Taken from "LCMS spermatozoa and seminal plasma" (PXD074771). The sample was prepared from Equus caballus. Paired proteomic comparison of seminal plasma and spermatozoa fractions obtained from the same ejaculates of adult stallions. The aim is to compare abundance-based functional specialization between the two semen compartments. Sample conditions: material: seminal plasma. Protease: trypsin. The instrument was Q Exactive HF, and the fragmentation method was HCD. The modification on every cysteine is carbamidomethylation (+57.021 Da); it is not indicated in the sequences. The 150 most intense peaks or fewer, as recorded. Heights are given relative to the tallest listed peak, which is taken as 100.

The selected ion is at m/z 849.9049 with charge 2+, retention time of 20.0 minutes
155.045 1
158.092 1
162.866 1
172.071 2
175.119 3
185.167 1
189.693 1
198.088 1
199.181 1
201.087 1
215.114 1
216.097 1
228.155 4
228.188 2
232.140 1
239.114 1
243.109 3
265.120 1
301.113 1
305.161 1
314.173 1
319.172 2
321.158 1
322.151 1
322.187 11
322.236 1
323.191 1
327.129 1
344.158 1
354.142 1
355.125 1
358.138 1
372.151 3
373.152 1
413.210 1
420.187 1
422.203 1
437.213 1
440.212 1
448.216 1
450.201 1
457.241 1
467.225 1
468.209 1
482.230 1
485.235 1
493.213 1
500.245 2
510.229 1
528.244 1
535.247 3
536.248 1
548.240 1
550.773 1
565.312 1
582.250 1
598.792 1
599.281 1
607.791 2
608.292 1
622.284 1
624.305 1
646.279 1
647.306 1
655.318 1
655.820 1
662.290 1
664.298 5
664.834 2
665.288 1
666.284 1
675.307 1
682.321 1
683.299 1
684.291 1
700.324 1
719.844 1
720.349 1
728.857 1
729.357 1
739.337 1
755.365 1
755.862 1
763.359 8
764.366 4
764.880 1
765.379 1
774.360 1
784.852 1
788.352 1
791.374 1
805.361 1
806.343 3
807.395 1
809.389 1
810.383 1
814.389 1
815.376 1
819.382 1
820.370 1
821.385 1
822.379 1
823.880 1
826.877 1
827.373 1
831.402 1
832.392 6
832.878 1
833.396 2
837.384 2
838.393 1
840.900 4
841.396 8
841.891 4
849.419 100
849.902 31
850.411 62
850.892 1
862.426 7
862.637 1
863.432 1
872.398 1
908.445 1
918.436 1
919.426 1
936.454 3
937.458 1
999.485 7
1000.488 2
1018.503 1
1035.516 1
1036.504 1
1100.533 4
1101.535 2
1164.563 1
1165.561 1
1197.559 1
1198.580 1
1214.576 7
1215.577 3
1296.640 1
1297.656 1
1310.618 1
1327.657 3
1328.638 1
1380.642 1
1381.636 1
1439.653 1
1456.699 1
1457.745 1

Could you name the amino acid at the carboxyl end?
Arginine, R.

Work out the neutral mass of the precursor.
1697.795 Da, where the mass equals 2 times (m/z − 1.00728).

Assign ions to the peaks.
y1 +R (175.119), y2 +G (232.140), y3 +S (319.172), y4 +E (448.216), y5 +S (535.247), y7 +VE (763.359), y8 +V (862.426), y9 +H (999.485), y9(2+) (500.245), y10 +T (1100.533), y10(2+) (550.773), y11 +N (1214.576), y11(2+) (607.791), y12 +L (1327.657), y13 +E (1456.699), y13(2+) (728.857), b2 +GN (172.071), b3 +A (243.109), b4 +E (372.151), b5 +L (485.235), b6 +N (599.281), b7 +T (700.324), b8 +H (837.384), b9 +V (936.454), b10 +V (1035.516), b11 +E (1164.563), b13 +SE (1380.642), y1-17 (158.092), y6-18 (646.279), y11-17 (1197.559), y12-17(2+) (655.820), y13-18(2+) (719.844), y14-18(2+) (755.365), y14-17(2+) (755.862), b2-17 (155.045), b4-18 (354.142), b4-17 (355.125), b5-18 (467.225), b5-17 (468.209), b6-17 (582.250), b7-18 (682.321), b7-17 (683.299), b9-18 (918.436), b9-17 (919.426), b10-17 (1018.503), a3 (215.114), a4 (344.158), a5 (457.241), a8 (809.389), precursor-18(2+) (840.900), precursor-17(2+) (841.396), precursor(2+) (849.902), internal NT-18 (198.088), internal AE (201.087), internal NT (216.097), internal TH (239.114), internal AEL (314.173), b4 M+1 (373.152), y5 M+1 (536.248), y11(2+) M+1 (608.292), y13-18(2+) M+1 (720.349), y13(2+) M+1 (729.357), y7 M+1 (764.366), b8 M+1 (838.393), precursor-17(2+) M+1 (841.891), precursor(2+) M+1 (850.411), y8 M+1 (863.432), b9 M+1 (937.458), y9 M+1 (1000.488), y10 M+1 (1101.535), b11 M+1 (1165.561), y11 M+1 (1215.577), b13 M+1 (1381.636)

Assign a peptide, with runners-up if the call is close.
{"GNAELNTHVVESESGR": "99%"}